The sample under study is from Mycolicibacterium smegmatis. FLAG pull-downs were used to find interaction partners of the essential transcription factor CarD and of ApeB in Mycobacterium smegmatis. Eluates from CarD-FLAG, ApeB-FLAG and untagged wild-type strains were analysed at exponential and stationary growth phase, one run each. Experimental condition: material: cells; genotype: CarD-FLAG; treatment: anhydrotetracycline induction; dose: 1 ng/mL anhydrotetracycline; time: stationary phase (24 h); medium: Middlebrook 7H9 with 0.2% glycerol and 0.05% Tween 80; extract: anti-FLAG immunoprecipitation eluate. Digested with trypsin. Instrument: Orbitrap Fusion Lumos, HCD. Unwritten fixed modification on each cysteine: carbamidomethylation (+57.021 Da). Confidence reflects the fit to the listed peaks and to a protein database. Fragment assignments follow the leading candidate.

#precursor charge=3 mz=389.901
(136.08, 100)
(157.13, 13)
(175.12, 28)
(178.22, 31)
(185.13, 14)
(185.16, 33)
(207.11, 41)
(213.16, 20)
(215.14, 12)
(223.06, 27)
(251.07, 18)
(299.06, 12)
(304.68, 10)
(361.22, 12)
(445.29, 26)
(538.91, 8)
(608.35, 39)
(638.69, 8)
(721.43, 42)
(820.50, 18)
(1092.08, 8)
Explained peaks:
175.12: y_1
445.29: y_4
608.35: y_5
304.68: y_5++
721.43: y_6
361.22: y_6++
820.50: y_7
207.11: a_2
157.13: internal-AL-CO
185.13: internal-AL
185.16: internal-LV-CO
213.16: internal-LV
136.08: immonium Y
Best candidate: YALVIYAAKR, 0.99
PTMs: none
Molecular formula: C56H90N14O13
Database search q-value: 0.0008
Source protein: DNA-directed RNA polymerase subunit omega (rpoZ, A0QWT1)
Protein positions: 48-57
Organism: Mycolicibacterium smegmatis
Measured neutral mass: 1166.681 Da
Order not shown by the fragments: Y1-L3, A7-K9